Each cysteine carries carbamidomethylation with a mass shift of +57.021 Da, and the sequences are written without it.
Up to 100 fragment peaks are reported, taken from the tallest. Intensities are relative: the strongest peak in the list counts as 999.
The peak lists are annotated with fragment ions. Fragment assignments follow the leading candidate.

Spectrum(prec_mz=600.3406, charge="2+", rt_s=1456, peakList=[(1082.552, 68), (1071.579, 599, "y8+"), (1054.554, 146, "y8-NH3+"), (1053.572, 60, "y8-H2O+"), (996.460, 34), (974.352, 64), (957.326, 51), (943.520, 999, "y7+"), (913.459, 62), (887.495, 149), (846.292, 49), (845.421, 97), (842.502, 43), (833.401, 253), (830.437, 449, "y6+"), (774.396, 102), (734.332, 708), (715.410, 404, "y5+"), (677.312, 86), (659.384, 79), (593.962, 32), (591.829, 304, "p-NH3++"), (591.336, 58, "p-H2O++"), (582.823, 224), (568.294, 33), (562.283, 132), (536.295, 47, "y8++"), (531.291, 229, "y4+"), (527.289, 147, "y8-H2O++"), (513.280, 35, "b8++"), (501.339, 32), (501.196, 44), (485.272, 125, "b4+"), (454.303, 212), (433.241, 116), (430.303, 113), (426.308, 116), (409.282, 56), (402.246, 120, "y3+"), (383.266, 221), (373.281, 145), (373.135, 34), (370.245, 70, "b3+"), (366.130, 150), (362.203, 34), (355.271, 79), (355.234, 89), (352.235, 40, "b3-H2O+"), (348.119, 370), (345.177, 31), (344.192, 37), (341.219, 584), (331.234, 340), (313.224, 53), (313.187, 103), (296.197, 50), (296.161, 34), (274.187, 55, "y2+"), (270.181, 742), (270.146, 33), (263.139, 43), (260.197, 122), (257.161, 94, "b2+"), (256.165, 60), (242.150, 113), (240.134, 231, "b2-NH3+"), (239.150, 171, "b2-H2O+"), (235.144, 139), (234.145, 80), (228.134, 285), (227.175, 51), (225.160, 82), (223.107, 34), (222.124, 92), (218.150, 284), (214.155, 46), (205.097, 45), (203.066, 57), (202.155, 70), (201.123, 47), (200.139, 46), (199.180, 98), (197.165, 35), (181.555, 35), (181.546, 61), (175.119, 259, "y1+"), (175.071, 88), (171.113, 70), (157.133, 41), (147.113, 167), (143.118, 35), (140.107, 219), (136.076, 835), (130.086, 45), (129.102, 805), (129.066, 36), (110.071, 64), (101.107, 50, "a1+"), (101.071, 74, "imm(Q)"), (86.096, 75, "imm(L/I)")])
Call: KQLDK[+56.0262]EQVR, fairly confident, 90%
PTMs: propionylation on K5 | Formula: C51H90N16O17 | Calculated monoisotopic mass: 1198.6670 Da | Backbone bonds with an ion: 8 of 8 | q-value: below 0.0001 | Protein's organism: Homo sapiens | Stretches of unproven order: none

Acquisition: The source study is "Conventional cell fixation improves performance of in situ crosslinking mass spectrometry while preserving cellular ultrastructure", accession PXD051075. Species in the dataset: Escherichia coli and Homo sapiens. The sample: strain: A549; material: cells; treatment: no fixation; dose: 1 mM labeling reagent; time: 30 min labeling; medium: Ham's F-12K with 10% FBS. Protease for the digest: trypsin. MS/MS on Orbitrap Eclipse, fragmentation by HCD.